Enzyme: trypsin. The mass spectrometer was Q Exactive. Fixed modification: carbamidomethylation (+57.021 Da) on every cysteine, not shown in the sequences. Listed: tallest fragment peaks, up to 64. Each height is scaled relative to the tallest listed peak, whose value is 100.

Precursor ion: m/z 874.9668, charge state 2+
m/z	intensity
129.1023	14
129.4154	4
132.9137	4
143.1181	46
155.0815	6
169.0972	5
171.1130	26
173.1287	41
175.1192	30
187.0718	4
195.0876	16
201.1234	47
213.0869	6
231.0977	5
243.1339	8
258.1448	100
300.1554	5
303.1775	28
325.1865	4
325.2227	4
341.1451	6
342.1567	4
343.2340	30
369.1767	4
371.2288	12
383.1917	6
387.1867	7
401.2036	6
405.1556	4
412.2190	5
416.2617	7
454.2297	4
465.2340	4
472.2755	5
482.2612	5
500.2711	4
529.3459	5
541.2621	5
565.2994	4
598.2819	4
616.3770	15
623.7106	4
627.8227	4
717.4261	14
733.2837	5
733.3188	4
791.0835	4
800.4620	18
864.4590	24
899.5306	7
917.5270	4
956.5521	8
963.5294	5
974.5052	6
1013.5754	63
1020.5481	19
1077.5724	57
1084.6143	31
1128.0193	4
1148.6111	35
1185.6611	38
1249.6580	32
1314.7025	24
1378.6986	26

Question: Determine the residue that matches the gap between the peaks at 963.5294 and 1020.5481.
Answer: The match is glycine (G): gap 57.0187, residue mass 57.0215.

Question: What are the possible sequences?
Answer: SLGIETAGGVM[Oxidation]TSLIQR [0.99]

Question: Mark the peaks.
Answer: 143.12 is LG-CO internal; 171.11 is LG internal; 173.13 is a2; 175.12 is y1; 201.12 is b2; 213.09 is ET-H2O internal; 231.10 is ET internal; 243.13 is IE internal; 258.14 is b3; 300.16 is GIE internal; 303.18 is y2; 343.23 is a4; 371.23 is b4; 401.20 is GIET internal; 416.26 is y3; 472.28 is a5; 500.27 is b5; 529.35 is y4; 616.38 is y5; 717.43 is y6; 800.46 is y7-CH4SO; 864.46 is y7; 899.53 is y8-CH4SO; 956.55 is y9-CH4SO; 963.53 is y8; 1013.58 is y10-CH4SO; 1020.55 is y9; 1077.57 is y10; 1084.61 is y11-CH4SO; 1148.61 is y11; 1185.66 is y12-CH4SO; 1249.66 is y12; 1314.70 is y13-CH4SO; 1378.70 is y13

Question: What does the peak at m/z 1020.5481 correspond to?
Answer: m/z 1020.5481 is assigned as y9, that is, the last 9 residues (GVMTSLIQR), charge 1+.

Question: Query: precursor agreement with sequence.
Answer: By calculation the m/z is 874.9642, which means an error of +3.0 ppm.

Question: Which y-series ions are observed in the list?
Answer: y1, y2, y3, y4, y5, y6, y7, y8, y9, y10, y11, y12 and y13.

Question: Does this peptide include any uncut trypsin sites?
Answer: The peptide contains none.